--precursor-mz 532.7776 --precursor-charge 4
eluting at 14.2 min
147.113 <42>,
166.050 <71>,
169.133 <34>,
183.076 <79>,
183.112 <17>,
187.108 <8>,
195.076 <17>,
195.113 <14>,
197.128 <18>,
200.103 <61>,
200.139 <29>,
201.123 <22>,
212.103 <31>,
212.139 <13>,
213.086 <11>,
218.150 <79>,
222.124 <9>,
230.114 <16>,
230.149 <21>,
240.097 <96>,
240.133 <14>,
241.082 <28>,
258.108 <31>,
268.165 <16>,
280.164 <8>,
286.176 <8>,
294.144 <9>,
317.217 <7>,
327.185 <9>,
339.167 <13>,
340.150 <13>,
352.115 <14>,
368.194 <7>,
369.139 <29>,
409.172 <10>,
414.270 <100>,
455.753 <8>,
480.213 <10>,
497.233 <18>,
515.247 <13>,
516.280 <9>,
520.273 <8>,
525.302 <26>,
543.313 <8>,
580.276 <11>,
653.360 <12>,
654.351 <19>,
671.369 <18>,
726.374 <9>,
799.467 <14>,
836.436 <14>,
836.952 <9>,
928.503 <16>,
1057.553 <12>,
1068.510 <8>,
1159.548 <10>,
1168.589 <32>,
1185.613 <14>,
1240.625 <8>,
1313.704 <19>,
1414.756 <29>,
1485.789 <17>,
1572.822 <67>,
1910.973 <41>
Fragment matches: 147.11 y1; 169.13 PV-CO internal; 183.08 b2-NH3; 187.11 VS internal; 197.13 PV internal; 200.10 b2; 200.14 y2-H2O; 201.12 y2-NH3; 212.14 TK-H2O internal; 218.15 y2; 230.11 QE-CO internal; 230.15 TK internal; 240.10 QE-H2O internal; 258.11 QE internal; 268.17 PVA internal; 317.22 y3; 327.19 y6-H2O 2+; 414.27 y4; 455.75 y8-H2O 2+; 515.25 KQEE internal; 520.27 y9-H2O 2+; 525.30 y5-H2O; 543.31 y5; 653.36 y6-H2O; 654.35 y6-NH3; 671.37 y6; 799.47 y7; 928.50 y8; 1057.55 y9; 1168.59 y10-NH3; 1185.61 y10; 1313.70 y11; 1414.76 y12; 1485.79 y13; 1572.82 y14
Proposed sequence: AQQEVSATKQEEKQEPVAK, 0.99
Modifications: none | Molecular formula: C89H150N26O34 | Monoisotopic mass: 2127.0808 Da | Explained intensity: 68% | Backbone bonds with an ion: 15 of 18 | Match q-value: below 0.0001 | Protein match: Putative plasmid stability protein (BG04_5958, A0A0B6AHN9) | Location: 123-141 | Protein's organism: Priestia megaterium | Residues whose order the peaks leave open: A1-Q2, Q3-V5

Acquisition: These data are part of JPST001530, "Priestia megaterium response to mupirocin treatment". Source organism: Priestia megaterium NBRC 15308 = ATCC 14581. Sample details: strain: NBRC 15308 (ATCC 14581). Enzyme: trypsin. Instrument: Q Exactive.